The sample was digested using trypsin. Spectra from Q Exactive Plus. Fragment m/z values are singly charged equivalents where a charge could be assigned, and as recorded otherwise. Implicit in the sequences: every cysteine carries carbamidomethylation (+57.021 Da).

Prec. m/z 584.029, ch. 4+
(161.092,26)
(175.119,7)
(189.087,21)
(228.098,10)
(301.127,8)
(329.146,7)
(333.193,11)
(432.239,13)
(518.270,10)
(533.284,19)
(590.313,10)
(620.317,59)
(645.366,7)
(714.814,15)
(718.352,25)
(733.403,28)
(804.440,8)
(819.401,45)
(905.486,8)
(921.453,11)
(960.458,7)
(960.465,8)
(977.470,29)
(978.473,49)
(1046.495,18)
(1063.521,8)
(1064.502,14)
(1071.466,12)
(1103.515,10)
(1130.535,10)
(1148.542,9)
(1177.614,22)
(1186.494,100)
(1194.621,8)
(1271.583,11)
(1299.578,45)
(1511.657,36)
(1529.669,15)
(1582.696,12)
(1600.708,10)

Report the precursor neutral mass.
2332.087 Da, calculated as (m/z − 1.00728) × 4.

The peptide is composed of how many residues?
It contains 19 residues.

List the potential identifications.
YHRPESWDDLETALSTAWR
Reliability: 99%

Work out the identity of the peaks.
175.12 is y1; 432.24 is y3; 533.28 is y4; 620.32 is y5; 733.40 is y6; 804.44 is y7; 905.49 is y8; 301.13 is b2; 1071.47 is b8; 1186.49 is b9; 1299.58 is b10; 714.81 is b11 2+; 1529.67 is b12; 1600.71 is b13; 1511.66 is b12-H2O; 1582.70 is b13-H2O; 1271.58 is a10; 161.09 is int(ST-CO); 189.09 is int(ST)

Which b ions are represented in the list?
b2, b8, b9, b10, b11, b12 and b13.

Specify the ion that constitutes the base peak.
The m/z 1186.494 peak is b9, meaning the first 9 residues (YHRPESWDD), charge 1+.

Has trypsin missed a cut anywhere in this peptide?
No site was missed.